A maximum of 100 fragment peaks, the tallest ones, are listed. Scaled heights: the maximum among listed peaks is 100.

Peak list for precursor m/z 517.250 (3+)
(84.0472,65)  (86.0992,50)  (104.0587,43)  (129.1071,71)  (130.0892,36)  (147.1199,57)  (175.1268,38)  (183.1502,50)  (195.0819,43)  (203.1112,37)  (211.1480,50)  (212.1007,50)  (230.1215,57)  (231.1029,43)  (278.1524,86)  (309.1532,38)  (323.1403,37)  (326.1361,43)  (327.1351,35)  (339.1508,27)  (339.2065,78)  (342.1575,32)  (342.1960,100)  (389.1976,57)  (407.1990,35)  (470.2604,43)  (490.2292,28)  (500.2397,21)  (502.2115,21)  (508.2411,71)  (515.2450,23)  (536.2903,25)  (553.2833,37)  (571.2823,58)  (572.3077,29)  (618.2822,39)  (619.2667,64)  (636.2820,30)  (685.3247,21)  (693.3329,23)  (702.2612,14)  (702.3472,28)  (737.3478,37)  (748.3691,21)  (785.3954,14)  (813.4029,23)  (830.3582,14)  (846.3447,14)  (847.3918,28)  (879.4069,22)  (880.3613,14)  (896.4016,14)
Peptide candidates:
1. MPIQTNQTQTEMK 99%
Calculated monoisotopic mass: 1548.7276 Da
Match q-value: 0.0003
Residues the ladder does not order: M1-T5, T8-Q9, M12-K13
Fragment matches:
278.1524 y2
508.2411 y4
619.2667 y5-NH3
571.2823 b5
86.0992 imm. L/I
618.2822 y5-H2O
553.2833 b5-H2O
737.3478 y6
407.1990 y3
490.2292 y8^2+
847.3918 y7-H2O
813.4029 b7
685.3247 b6
785.3954 a7

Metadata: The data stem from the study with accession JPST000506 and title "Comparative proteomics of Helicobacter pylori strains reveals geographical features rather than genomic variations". Sample conditions: organism: Helicobacter pylori. The peptides result from digestion with trypsin.